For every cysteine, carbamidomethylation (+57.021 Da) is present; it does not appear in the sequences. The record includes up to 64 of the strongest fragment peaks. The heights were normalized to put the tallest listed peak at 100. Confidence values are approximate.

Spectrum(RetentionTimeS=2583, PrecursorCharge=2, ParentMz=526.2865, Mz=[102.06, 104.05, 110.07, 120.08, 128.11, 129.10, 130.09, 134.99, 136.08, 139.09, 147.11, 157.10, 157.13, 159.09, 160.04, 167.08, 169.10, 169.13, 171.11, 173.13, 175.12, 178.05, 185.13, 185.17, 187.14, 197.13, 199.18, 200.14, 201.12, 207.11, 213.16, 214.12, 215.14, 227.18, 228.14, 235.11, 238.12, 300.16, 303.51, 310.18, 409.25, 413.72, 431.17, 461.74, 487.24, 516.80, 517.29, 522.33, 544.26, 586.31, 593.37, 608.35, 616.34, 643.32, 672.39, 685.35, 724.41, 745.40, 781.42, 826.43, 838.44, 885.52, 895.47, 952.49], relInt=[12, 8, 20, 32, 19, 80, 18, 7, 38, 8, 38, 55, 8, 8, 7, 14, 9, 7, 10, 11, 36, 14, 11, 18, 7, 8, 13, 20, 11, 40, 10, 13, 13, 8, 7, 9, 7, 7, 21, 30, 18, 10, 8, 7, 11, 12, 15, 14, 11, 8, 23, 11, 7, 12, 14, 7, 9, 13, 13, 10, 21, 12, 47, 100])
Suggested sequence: VGGGGMALVYK, probability 99%
Modified residues: none | Explained intensity: 54% | Bond coverage: 10 of 10 | Observed mass: 1050.558 Da | Stretches of unproven order: none
Marked peaks: 147.11: y1; 310.18: y2; 409.25: y3; 522.33: y4; 593.37: y5; 724.41: y6; 781.42: y7; 838.44: y8; 895.47: y9; 952.49: y10; 157.10: b2; 214.12: b3; 643.32: b8; 130.09: y1-NH3; 139.09: b2-H2O; 129.10: a2; 517.29: p-H2O(2+); 157.13: AL-CO internal; 185.13: AL internal; 185.17: LV-CO internal; 213.16: LV internal; 104.05: imm M; 136.08: imm Y

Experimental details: Sampled organism(s): Cohnella sp. Sample conditions: strain: 56 VKM B-36720; genome: JAZDQE000000000; material: culture supernatant (secretome); extract: in-gel tryptic digest. Proteolysis was carried out with trypsin. Spectra were recorded on Q Exactive HF using HCD fragmentation.